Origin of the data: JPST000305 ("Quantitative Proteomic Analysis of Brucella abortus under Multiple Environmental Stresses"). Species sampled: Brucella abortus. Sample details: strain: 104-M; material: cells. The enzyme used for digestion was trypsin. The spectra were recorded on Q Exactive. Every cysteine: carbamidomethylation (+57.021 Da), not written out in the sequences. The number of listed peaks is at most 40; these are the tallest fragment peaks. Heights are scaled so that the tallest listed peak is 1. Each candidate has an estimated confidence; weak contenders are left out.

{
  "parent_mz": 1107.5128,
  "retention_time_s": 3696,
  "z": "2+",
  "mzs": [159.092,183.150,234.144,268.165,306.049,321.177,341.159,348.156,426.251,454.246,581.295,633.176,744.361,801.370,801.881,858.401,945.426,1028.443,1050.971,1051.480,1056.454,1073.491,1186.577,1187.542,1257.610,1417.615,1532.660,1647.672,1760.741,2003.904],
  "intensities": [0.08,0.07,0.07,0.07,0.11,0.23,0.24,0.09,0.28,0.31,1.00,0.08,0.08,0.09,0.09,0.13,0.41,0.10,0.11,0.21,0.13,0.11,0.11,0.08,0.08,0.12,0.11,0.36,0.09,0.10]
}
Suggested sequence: LPGWIDDCALQSGGYPYSSK [99%]
Modified residues: only the fixed ones
Chemical formula: C99H144N24O32S
Calculated mass: 2213.0099 Da
Explained intensity: 91%
Bonds covered: 17 of 19
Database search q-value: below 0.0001
Species: Brucella abortus
Order taken from the database: P16-Y17, S19-K20
Assigned peaks:
581.295	y5
945.426	y9
1647.672	y15
454.246	b4
426.251	a4
341.159	int. PGW
321.177	y3
1051.480	y19^2+ M+1
858.401	y8
1056.454	y10-NH3
1417.615	y13
1050.971	y19^2+
1532.660	y14
1186.577	y11
1073.491	y10
2003.904	y18
1028.443	b9
801.370	y7
348.156	int. PYS
744.361	y6
1257.610	y12
159.092	Imm-W
234.144	y2
183.150	a2
268.165	b3